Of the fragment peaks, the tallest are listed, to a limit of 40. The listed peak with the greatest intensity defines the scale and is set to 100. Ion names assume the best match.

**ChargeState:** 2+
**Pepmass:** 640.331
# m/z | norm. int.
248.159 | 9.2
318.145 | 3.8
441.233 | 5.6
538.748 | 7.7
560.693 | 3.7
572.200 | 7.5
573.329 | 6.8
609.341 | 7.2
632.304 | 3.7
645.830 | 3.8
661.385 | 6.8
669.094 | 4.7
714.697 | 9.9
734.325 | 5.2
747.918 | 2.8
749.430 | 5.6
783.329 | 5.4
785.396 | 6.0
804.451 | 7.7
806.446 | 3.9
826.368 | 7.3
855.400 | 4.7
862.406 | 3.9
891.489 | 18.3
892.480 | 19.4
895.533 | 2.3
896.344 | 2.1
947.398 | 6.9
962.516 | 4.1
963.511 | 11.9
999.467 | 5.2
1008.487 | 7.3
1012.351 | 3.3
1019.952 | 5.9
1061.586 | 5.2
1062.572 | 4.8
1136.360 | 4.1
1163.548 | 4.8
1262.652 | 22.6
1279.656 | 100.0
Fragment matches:
318.145: b3
804.451: y7
862.406: b9
891.489: y8
962.516: y9
1061.586: y10
1279.656: p
Potential peptides: {"AM[Oxidation]VASGSELGK[hydroxyisobutyryl]K": "less likely", "AM[Oxidation]VASGSELGKK[hydroxyisobutyryl]": "less likely"}
The site of the modification is ambiguous.

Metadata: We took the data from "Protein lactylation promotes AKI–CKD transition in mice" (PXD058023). Species sampled: Mus musculus. Experimental condition: material: kidney. The digestion used trypsin. These spectra were measured on timsTOF Pro. Fragment m/z values are singly charged equivalents where a charge could be assigned, and as recorded otherwise.